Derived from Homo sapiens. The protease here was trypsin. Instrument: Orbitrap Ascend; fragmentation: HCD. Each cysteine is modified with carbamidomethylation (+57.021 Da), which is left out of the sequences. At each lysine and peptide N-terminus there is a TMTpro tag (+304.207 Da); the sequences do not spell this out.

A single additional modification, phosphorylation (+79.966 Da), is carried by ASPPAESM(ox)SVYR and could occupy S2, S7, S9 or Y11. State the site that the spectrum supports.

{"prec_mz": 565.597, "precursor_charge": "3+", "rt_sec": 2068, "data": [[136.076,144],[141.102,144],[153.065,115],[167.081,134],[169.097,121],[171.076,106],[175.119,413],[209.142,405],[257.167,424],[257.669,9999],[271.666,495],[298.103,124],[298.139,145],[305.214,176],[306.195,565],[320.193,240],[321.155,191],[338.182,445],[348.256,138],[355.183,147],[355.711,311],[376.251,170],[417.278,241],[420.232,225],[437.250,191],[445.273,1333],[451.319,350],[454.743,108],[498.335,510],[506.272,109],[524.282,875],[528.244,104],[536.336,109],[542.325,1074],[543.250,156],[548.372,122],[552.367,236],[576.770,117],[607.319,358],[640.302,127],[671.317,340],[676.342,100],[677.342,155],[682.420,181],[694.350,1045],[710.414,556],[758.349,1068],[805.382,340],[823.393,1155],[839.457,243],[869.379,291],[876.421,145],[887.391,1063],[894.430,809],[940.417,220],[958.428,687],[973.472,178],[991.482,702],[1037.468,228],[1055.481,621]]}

y6 at 758.349, y7 at 887.391 and y8 at 958.428 can be explained by S2 but not by S7. ion(s): y4 at 524.282, y6 at 758.349 and y7 at 887.391 | fits: S2 | does not fit: S9. Ion(s) y4 at 524.282, y6 at 758.349 and y7 at 887.391: match for S2, no match for Y11. It is on S2, making the peptide AS(ph)PPAESM(ox)SVYR.

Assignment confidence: firm, 99%
Assigned peaks: 136.08 immonium Y | 175.12 y1 | 298.14 PAE internal | 305.21 whole tag | 321.16 y2-NH3 | 338.18 y2 | 348.26 a1 | 376.25 b1 | 437.25 y3 | 445.27 b2-H3PO4 | 506.27 y4-H2O | 524.28 y4 | 528.24 y9++ | 542.33 b3-H3PO4 | 543.25 b2 | 576.77 y10++ | 607.32 y5-CH4SO | 640.30 b3 | 671.32 y5 | 694.35 y6-CH4SO | 710.41 b5-H3PO4 | 758.35 y6 | 823.39 y7-CH4SO | 839.46 b6-H3PO4 | 869.38 y7-H2O | 887.39 y7 | 894.43 y8-CH4SO | 940.42 y8-H2O | 958.43 y8 | 991.48 y9-CH4SO | 1037.47 y9-H2O | 1055.48 y9